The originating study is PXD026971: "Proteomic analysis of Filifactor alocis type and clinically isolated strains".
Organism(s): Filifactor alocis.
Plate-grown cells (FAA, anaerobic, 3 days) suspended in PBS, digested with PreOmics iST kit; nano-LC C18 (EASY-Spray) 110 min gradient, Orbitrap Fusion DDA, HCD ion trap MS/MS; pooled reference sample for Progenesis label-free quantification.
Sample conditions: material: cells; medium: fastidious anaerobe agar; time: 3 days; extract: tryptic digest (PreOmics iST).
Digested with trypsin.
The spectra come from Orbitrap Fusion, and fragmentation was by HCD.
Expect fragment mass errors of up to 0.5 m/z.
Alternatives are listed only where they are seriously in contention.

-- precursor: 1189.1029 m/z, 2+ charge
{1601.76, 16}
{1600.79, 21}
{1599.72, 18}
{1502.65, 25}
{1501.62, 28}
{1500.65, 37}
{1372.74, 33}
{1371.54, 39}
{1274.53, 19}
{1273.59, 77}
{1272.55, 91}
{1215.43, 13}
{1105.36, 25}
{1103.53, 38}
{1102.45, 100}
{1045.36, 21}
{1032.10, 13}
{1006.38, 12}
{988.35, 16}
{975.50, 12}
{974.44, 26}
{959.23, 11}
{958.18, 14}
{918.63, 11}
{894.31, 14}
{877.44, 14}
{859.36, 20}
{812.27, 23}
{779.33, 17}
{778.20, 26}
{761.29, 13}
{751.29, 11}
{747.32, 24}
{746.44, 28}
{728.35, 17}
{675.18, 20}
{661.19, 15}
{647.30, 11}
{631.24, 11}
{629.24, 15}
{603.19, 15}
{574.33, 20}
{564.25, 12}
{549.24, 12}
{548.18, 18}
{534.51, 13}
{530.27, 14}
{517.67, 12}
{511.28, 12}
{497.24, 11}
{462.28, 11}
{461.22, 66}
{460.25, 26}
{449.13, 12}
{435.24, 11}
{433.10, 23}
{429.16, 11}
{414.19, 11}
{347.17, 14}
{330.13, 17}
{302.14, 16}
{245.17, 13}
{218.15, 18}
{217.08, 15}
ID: MLGFDDVVEVGLGADIATINEAK, probability 99%
Precursor error: +1.2 ppm; Source protein: 4Fe-4S binding domain protein (HMPREF0389_01130, D6GSP3); Residues: 259-281; Species: Filifactor alocis; Observed mass: 2376.191 Da
Explained peaks: 217.08 (a2), 218.15 (y2), 302.14 (b3), 330.13 (y3-NH3), 347.17 (y3), 449.13 (b4), 461.22 (y4), 462.28 (y4 iso1), 564.25 (b5), 574.33 (y5), 661.19 (b6-H2O), 675.18 (y6), 728.35 (y7-H2O), 778.20 (b7), 779.33 (b7 iso1), 859.36 (y8), 877.44 (b8), 974.44 (y9), 975.50 (y9 iso1), 988.35 (b9-H2O), 1006.38 (b9), 1045.36 (y10), 1102.45 (y11), 1103.53 (y11 iso1), 1105.36 (b10), 1215.43 (y12), 1272.55 (y13), 1273.59 (y13 iso1), 1371.54 (y14), 1372.74 (y14 iso1), 1500.65 (y15), 1501.62 (y15 iso1), 1599.72 (y16), 1600.79 (y16 iso1)